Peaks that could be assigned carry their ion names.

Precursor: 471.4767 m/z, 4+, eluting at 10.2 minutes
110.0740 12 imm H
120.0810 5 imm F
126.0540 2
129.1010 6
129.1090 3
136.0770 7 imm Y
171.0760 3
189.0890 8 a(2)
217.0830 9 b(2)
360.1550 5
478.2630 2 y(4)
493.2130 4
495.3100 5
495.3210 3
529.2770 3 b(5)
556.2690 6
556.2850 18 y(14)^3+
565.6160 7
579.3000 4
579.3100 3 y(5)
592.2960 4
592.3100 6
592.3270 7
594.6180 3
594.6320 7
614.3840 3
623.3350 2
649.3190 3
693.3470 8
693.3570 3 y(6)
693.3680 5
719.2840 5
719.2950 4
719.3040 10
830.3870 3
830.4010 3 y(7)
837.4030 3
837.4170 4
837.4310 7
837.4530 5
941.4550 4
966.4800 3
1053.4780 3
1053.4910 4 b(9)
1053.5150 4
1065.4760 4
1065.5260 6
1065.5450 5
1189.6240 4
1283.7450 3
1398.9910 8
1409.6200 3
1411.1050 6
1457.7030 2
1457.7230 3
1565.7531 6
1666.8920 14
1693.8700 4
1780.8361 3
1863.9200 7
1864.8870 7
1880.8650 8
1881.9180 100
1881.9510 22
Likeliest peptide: SEGVRYFVDHNTRTTT (probable)
Modifications: none
Molecular formula: C80H123N25O28
Monoisotopic mass: 1881.8969 Da
Bonds covered: 6 of 15
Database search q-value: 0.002
From protein: NEDD4-like E3 ubiquitin-protein ligase WWP2 (WWP2, O00308)
Position in protein: 456-471
Observed mass: 1881.878 Da
Order not shown by the fragments: S1-E2, G3-R5, Y6-D9, R13-T16

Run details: This one is from Homo sapiens. Conditions of this sample: run type: fraction series; strain: IHW09004; material: HLA-homozygous B lymphoblastoid cells; medium: RPMI with 15% fetal bovine serum and sodium pyruvate; extract: HLA-DQ-bound peptides (SPVL3 antibody affinity eluate); fraction: RP-HPLC fraction 19. These are peptides measured without any protease digest. Analysis was carried out on TripleTOF 5600.